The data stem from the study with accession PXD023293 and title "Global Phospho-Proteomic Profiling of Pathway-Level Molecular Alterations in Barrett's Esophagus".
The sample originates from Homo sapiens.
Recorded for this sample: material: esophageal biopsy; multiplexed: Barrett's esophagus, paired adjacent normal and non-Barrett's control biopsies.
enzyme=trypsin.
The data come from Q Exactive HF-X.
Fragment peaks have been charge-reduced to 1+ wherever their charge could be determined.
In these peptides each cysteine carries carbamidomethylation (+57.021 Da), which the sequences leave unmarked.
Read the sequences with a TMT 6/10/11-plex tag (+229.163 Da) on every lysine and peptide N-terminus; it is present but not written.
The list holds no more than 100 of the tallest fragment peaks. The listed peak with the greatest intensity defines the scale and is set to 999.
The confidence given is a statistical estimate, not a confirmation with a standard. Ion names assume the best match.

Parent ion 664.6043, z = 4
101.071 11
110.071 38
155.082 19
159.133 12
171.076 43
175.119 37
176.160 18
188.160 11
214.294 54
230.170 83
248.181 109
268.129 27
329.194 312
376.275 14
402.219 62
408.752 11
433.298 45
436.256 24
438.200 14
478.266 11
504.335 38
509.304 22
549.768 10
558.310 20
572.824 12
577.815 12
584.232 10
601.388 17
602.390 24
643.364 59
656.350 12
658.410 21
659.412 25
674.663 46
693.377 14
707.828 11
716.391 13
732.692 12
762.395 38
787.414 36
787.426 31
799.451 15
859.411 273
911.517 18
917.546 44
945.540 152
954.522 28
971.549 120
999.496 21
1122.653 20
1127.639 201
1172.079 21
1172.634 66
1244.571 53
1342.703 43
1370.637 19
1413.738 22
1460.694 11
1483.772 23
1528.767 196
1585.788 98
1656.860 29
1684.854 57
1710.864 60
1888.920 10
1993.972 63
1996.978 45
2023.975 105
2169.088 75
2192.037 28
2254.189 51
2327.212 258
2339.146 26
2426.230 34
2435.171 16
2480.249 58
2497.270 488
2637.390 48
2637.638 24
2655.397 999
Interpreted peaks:
- 2655.397: p
- 329.194: y_3
- 2327.212: b_18
- 1127.639: y_9
- 1528.767: b_12
- 945.540: b_5
- 971.549: y_7
- 1585.788: b_13
- 230.170: intact tag
- 1172.634: b_8
- 402.219: b_2
- 1710.864: y_16
- 643.364: internal P[Oxidation]GKD
- 1684.854: b_14
- 2254.189: y_19
- 917.546: a_5
- 1342.703: b_10
- 175.119: y_1
- 1656.860: a_14
- 954.522: y_7-NH3
- 1483.772: y_13
- 1413.738: b_11
- 558.310: b_7++
- 577.815: b_8-H2O++
- 408.752: b_4++
Peptide call: GDKGEP[Oxidation]GGP[Oxidation]GADGVP[Oxidation]GKDGPR - 75%; else none of these - 25%